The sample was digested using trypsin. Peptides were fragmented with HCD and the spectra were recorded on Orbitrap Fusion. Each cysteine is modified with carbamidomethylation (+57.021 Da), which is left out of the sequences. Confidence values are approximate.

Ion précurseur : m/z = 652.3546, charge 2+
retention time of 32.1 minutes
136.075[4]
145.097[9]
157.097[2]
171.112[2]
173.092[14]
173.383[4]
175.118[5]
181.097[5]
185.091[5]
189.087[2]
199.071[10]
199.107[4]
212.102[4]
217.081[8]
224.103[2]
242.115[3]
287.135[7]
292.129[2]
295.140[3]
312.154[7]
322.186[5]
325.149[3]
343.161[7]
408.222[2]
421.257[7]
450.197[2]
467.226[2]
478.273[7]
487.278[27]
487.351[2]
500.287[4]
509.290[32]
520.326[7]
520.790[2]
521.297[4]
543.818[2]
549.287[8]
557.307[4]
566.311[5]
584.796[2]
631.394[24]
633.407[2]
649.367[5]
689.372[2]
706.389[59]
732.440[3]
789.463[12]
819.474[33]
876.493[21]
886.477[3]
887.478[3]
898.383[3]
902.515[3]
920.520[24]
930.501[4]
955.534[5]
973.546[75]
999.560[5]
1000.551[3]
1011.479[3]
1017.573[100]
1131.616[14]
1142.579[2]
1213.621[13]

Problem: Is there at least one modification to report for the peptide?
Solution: None to report.

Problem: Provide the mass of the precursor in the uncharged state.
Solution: 1302.695 Da, from (m/z − 1.00728) × 2.

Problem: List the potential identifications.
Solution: TANPTLGEVVFR (confidence 0.99)

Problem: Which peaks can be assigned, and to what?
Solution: y9 at 1017.573, y6 at 706.389, y7 at 819.474, y9++ at 509.290, y8 at 920.520, y10 at 1131.616, b2 at 173.092, a2 at 145.097, b3 at 287.135, y3 at 421.257, y4 at 520.326, y9-H2O at 999.560, y1 at 175.118, y2 at 322.186, y5 at 649.367, y10++ at 566.311, int(PT-H2O) at 181.097, int(PT) at 199.107, y10-H2O++ at 557.307, y9-H2O++ at 500.287, int(NP) at 212.102, y8-H2O at 902.515, y9-NH3 at 1000.551, b5-H2O at 467.226, int(LG) at 171.112

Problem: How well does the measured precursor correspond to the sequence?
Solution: A theoretical m/z of 652.3539 puts the error at +1.1 ppm.

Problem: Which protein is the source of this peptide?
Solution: HicB-like antitoxin of toxin-antitoxin system domain-containing protein (FEAC_13930, A0A0D8FUV5), residues 179 to 190.

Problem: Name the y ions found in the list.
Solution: y1, y2, y3, y4, y5, y6, y7, y8, y9 and y10.